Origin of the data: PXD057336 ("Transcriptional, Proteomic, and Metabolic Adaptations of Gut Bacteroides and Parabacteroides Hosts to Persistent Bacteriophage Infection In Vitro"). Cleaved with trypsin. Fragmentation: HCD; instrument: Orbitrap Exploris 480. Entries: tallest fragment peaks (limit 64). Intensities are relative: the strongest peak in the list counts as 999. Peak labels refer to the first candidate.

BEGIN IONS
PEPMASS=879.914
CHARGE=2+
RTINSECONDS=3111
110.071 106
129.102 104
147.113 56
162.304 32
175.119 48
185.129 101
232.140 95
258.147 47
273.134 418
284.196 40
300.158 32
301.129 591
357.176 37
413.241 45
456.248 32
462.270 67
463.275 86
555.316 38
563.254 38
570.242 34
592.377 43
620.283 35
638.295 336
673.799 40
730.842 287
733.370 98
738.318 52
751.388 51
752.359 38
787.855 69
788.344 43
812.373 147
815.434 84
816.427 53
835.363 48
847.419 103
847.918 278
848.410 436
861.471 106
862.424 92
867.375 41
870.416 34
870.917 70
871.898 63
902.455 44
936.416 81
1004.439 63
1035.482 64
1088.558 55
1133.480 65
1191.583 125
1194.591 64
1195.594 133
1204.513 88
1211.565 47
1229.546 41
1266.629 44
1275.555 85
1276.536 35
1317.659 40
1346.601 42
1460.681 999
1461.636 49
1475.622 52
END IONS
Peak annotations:
y1: 147.113
y6: 752.359
y7: 867.375
y8: 1004.439
y9: 1133.480
y10: 1204.513
y11: 1275.555
y12: 1346.601
y12^2: 673.799
y13: 1475.622
y13^2: 738.318
y14^2: 787.855
b2: 185.129
b3: 284.196
b4: 413.241
b6: 555.316
y1-H2O: 129.102
y2-H2O: 258.147
precursor-CH4SO^2: 847.918
precursor-H2O^2: 870.917
imm. H: 110.071
Sequence: ALVEAAAEHDESLM[Oxidation]EK
Confidence in the match: 0.99
Modifications: oxidation on M14 | Monoisotopic mass: 1757.8142 Da | Explained intensity: 22% | Cleavages seen: 10 of 15 | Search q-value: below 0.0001